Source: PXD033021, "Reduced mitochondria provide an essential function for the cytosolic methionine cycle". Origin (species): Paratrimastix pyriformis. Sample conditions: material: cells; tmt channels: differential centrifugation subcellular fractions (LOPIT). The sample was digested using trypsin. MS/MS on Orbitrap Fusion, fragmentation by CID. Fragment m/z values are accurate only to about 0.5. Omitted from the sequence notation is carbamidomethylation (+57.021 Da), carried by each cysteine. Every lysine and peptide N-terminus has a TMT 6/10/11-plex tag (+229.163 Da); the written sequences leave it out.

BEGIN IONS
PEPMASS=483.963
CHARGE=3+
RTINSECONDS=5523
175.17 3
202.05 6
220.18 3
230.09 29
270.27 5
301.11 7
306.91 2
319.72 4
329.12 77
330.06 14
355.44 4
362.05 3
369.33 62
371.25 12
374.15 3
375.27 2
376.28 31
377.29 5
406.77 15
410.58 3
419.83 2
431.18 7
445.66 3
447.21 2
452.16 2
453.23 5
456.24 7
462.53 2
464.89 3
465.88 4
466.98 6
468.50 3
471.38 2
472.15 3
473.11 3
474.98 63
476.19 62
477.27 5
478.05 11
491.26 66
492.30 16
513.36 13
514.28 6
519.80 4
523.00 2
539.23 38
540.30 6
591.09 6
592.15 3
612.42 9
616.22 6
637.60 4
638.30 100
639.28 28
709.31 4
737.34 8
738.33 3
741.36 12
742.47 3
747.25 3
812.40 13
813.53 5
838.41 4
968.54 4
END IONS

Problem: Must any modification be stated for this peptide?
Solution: No, there is none to report.

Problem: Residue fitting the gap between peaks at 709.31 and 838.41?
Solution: Gap of 129.10 observed, consistent with residue mass 129.04 for glutamate (E).

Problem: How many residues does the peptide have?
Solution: 12 amino acid residues.

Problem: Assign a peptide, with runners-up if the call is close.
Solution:
#1 IGIVEAVGIGHR [very strong]

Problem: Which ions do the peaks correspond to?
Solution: 175.17 = y1, 319.72 = y6^2, 369.33 = y3, 371.25 = b5^2, 406.77 = b6^2, 419.83 = y8^2, 456.24 = b7^2, 478.05 = prec-H2O^3, 513.36 = b3, 514.28 = b3 M+1, 539.23 = y5, 540.30 = y5 M+1, 612.42 = b4, 638.30 = y6 or b11^2, 709.31 = y7, 741.36 = b5, 742.47 = b5 M+1, 812.40 = b6, 813.53 = b6 M+1, 838.41 = y8, 968.54 = b8